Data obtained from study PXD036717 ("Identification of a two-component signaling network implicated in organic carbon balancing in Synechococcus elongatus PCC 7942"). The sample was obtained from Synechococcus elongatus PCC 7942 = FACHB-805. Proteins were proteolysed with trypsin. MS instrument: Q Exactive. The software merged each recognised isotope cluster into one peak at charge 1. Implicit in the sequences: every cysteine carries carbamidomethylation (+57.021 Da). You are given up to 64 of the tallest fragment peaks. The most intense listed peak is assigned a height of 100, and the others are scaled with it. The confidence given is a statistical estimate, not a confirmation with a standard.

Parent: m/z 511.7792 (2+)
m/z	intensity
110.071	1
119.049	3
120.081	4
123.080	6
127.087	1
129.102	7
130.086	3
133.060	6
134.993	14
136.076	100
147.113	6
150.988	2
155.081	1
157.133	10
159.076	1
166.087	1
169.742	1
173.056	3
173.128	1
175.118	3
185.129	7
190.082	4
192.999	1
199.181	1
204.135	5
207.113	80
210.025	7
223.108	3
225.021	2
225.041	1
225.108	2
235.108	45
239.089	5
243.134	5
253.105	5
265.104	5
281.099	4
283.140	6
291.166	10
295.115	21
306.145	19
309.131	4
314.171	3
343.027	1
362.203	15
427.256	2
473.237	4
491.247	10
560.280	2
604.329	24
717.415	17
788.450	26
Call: AYAIIEASGK
Assignment confidence: 0.99
Molecular formula: C46H75N11O15 | Error: -0.6 ppm | Bonds covered: 8 of 9 | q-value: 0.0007 | Source protein: Large ribosomal subunit protein bL21 (rplU, Q9Z3H5) | Residues: 2-11 | Species: Synechococcus elongatus | Residues the ladder does not order: A1-Y2
Annotation:
136.076 → imm(Y)
207.113 → a(2)
235.108 → b(2)
788.450 → y(8)
604.329 → y(6)
306.145 → b(3)
717.415 → y(7)
362.203 → y(4)
491.247 → y(5)
291.166 → y(3)
157.133 → int(AI-CO)
185.129 → int(AI)
129.102 → y(1)-H2O
147.113 → y(1)
204.135 → y(2)
243.134 → int(IE)
473.237 → y(5)-H2O
130.086 → y(1)-NH3
314.171 → int(IEA)
427.256 → int(AIIE)
159.076 → int(AS)